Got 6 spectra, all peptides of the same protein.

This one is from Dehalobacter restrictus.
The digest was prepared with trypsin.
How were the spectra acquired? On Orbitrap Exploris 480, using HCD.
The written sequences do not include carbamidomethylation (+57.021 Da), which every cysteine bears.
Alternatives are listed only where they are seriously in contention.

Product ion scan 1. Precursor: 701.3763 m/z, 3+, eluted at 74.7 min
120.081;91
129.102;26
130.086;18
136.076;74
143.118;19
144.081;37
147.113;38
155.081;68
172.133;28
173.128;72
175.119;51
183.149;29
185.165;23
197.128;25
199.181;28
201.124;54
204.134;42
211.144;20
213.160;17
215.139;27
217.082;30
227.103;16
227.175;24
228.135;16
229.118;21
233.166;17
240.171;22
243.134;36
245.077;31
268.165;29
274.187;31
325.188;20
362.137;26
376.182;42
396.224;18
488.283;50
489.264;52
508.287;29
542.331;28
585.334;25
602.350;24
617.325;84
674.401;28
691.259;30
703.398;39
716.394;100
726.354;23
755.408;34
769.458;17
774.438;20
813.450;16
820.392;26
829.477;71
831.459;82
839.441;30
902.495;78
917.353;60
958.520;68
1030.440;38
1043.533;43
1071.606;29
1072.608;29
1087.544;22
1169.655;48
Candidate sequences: {"SLGDYLNGLPGIAGATILGDGK": 0.99}
Interpreted peaks: 831.46 y9; 902.50 y10; 136.08 imm Y; 173.13 a2; 201.12 b2; 489.26 y5; 1169.66 y13; 376.18 y4; 204.13 y2; 703.40 y7; 147.11 y1; 508.29 y11^2; 1072.61 y12; 268.17 GLP internal; 820.39 b8; 129.10 y1-18; 585.33 y13^2; 602.35 y6; 1087.54 b11; 774.44 y8; 325.19 GLPG internal; 396.22 PGIAG internal; 130.09 y1-17; 813.45 y9-18

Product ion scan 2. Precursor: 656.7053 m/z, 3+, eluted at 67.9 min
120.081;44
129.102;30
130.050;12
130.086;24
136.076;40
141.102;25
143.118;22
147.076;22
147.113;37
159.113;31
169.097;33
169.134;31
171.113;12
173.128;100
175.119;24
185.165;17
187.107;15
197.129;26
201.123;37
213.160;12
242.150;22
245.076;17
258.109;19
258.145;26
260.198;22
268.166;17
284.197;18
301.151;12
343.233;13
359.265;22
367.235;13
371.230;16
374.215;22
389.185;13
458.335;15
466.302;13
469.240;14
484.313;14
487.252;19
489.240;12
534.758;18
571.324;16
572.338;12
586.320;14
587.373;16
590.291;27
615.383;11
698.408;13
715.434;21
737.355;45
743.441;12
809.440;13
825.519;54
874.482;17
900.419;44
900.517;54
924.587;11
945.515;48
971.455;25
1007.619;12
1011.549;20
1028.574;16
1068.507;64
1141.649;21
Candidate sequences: {"TVGLIVDELQGQQEVVIK": 0.99}
Interpreted peaks: 173.13 a2; 900.52 y8; 147.11 y1; 201.12 b2; 129.10 y1-18; 258.15 b3; 130.09 y1-17; 260.20 y2; 359.27 y3; 1141.65 y10; 715.43 y6; 1011.55 y9-17; 284.20 GLI internal; 587.37 y5; 371.23 b4; 1028.57 y9; 458.34 y4; 484.31 b5; 466.30 b5-18; 698.41 b7; 343.23 a4; 809.44 b8-18
Apparently also in the isolation window: GIPVAMQVLEVR (2+), giving 171.11 b2; 175.12 y1; 268.17 b3; 367.24 b4; 615.38 y5; 743.44 y6; 874.48 y7; 945.52 y8

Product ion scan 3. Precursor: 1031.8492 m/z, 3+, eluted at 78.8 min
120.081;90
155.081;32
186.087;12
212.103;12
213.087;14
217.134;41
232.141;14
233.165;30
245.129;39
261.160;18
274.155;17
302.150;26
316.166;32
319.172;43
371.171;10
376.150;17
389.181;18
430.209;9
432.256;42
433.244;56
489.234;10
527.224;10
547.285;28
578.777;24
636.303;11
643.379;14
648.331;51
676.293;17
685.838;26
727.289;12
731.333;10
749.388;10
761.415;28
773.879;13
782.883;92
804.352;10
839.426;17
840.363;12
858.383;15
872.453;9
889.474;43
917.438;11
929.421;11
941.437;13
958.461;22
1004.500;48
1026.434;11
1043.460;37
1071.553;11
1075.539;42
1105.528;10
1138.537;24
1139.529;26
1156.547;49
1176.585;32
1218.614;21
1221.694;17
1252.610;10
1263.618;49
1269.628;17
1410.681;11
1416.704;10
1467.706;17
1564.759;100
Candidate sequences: {"EGLSENDIANLIFLPGFSTADQITDISGR": 0.99}
Interpreted peaks: 1564.76 y15; 782.88 y15^2; 120.08 imm F; 648.33 y6; 1263.62 y12; 1156.55 b11; 1004.50 y9; 319.17 y3; 889.47 y8; 432.26 y4; 1075.54 y10; 1043.46 b10; 1176.59 y11; 155.08 PG internal; 233.17 IF-28 internal; 761.42 y7; 547.29 y5; 302.15 PGF internal; 1139.53 b11-17; 1138.54 b11-18; 389.18 PGFS internal; 261.16 IF internal; 1467.71 y14; 1269.63 b12; 839.43 y16^2; 858.38 b8; 232.14 y2; 773.88 y15-18^2; 727.29 b7-18; 186.09 AN internal; 1026.43 b10-17; 1410.68 y13; 929.42 b9; 1252.61 b12-17; 1416.70 b13; 872.45 y8-17

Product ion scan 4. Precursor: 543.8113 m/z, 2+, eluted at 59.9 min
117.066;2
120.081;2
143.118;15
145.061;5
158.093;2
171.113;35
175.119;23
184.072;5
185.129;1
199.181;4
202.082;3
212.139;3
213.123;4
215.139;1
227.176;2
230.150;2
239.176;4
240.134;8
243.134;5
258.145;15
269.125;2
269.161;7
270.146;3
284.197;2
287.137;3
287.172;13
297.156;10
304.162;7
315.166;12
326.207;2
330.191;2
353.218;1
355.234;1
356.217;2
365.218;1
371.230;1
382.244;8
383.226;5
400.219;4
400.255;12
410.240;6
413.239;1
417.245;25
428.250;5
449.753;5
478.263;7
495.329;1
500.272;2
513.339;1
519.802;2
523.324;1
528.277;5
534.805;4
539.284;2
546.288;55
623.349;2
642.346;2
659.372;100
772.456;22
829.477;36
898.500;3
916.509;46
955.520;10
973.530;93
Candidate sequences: {"LGSGLLELER": 0.99}
Interpreted peaks: 659.37 y5; 973.53 y9; 546.29 y4; 916.51 y8; 829.48 y7; 171.11 b2; 417.25 y3; 175.12 y1; 772.46 y6; 258.15 b3; 143.12 a2; 287.17 a4; 315.17 b4; 400.26 a5; 955.52 y9-18; 297.16 b4-18; 240.13 b3-18; 304.16 y2; 478.26 y9-18^2; 410.24 b5-18; 428.25 b5; 528.28 y4-18; 243.13 LE internal; 184.07 GSG-18 internal; 145.06 GS internal; 449.75 y8-18^2; 400.22 y3-17; 534.81 precursor-18^2; 199.18 LL-28 internal; 287.14 y2-17; 898.50 y8-18; 202.08 GSG internal; 230.15 a3; 330.19 y5^2; 356.22 LLE internal; 117.07 GS-28 internal; 284.20 GLL internal; 227.18 LL internal; 158.09 y1-17; 642.35 y5-17; 215.14 LE-28 internal; 523.32 b6-18; 413.24 GLLE internal; 371.23 SGLL internal

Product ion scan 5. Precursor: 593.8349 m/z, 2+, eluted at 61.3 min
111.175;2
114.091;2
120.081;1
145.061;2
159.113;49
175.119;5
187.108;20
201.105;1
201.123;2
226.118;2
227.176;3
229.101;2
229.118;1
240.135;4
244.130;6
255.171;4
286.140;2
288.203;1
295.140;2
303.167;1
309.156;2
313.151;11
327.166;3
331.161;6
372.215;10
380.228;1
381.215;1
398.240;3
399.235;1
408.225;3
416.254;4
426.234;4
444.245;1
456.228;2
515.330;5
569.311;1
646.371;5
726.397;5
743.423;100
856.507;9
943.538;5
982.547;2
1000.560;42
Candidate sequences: {"SVGSLPMVQLR": 0.99}
Interpreted peaks: 743.42 y6; 159.11 a2; 1000.56 y9; 187.11 b2; 313.15 b4-18; 372.22 y6^2; 856.51 y7; 331.16 b4; 244.13 b3; 515.33 y4; 175.12 y1; 646.37 y5; 943.54 y8; 726.40 y6-17; 426.23 b5-18; 229.10 PM internal; 456.23 PMVQ internal; 226.12 b3-18; 145.06 GS internal; 982.55 y9-18; 201.12 SL internal; 569.31 PMVQL internal; 303.17 a4; 201.11 PM-28 internal; 288.20 y2; 399.24 y3-17; 444.25 b5

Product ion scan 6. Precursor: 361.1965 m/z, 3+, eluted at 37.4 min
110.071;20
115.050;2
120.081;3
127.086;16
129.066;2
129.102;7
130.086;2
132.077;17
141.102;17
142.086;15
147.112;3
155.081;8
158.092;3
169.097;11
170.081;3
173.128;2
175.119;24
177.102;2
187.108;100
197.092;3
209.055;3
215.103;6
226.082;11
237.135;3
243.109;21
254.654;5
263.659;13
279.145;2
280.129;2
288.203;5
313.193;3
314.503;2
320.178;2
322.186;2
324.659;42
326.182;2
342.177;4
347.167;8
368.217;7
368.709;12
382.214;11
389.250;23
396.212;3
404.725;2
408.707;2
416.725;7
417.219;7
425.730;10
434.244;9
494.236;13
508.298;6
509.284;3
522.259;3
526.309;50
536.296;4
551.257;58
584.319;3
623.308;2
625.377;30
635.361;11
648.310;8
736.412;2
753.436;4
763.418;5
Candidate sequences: {"DVNQVHTIR": 0.99}
Interpreted peaks: 187.11 a2; 526.31 y4; 625.38 y5; 175.12 y1; 389.25 y3; 243.11 NQ internal; 110.07 imm H; 263.66 y4^2; 368.71 y6-17^2; 425.73 y7-17^2; 434.24 y7^2; 347.17 b6^2; 368.22 y6-18^2; 508.30 y4-18; 215.10 b2; 254.65 y4-18^2; 288.20 y2; 342.18 VNQ internal; 753.44 y6; 313.19 y5^2; 237.14 VH internal; 158.09 y1-17; 197.09 b2-18; 509.28 y4-17; 736.41 y6-17

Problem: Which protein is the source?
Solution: Chemotaxis protein CheA (GQ588_11660, A0A857DPU8).

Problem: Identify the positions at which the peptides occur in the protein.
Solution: LGSGLLELER (23-32), DVNQVHTIR (297-305), EGLSENDIANLIFLPGFSTADQITDISGR (489-517), SVGSLPMVQLR (590-600), TVGLIVDELQGQQEVVIK (636-653), SLGDYLNGLPGIAGATILGDGK (654-675).

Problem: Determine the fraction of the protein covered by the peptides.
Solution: The sequence coverage is 99 of 693 residues, equal to 14%.